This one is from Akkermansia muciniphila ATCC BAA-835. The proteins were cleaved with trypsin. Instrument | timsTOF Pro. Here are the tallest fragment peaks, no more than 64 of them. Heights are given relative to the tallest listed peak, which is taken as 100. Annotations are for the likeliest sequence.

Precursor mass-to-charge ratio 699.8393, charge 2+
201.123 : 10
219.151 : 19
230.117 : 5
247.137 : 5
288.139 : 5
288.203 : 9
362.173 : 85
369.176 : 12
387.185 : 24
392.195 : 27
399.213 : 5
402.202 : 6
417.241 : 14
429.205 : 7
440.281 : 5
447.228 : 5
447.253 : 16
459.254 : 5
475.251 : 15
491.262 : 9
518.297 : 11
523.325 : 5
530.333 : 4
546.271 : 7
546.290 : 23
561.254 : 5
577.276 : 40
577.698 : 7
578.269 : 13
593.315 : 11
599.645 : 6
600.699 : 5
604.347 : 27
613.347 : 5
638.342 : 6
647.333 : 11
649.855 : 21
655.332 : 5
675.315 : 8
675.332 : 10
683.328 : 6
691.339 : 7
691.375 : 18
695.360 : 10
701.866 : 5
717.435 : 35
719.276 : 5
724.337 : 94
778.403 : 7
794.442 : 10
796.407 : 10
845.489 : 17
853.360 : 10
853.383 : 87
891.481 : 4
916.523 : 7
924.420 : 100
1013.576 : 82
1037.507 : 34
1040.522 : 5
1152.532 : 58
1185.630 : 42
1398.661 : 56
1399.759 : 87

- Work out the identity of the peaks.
  288.20: y2, 417.24: y3, 577.28: y4, 724.34: y5, 853.38: y6, 924.42: y7, 1037.51: y8, 1152.53: y9, 362.17: b3, 475.25: b4, 546.29: b5, 675.33: b6, 219.15: a2, 518.30: a5, 647.33: a6, 1398.66: p

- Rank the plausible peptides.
  FVDLAEFC(+57.02)EIR
Estimated probability: 0.99
Lower-ranked matches: none in contention